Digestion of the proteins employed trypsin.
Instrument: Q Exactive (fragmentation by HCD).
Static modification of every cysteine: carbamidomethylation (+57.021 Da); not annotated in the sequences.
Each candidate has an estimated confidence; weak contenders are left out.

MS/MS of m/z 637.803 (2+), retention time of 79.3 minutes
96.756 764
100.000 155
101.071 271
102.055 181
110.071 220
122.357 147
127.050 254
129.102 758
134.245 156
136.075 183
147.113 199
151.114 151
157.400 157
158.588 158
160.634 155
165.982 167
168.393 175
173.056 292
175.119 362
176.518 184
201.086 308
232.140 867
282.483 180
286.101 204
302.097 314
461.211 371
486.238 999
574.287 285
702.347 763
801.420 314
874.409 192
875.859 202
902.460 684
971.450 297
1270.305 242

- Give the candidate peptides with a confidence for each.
  GDEATVQLNDGR
Confidence in the match: 99%

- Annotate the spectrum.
  175.12 y1; 232.14 y2; 461.21 y4; 574.29 y5; 702.35 y6; 801.42 y7; 902.46 y8; 173.06 b2; 302.10 b3; 101.07 imm Q; 102.06 imm E

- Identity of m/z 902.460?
  m/z 902.460 corresponds to y8, i.e. the last 8 residues (TVQLNDGR), charge 1+.

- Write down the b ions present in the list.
  b2 and b3.

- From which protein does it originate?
  Myosin motor domain-containing protein (TRIADDRAFT_51158, B3SCL6, Trichoplax adhaerens), residues 59 to 70.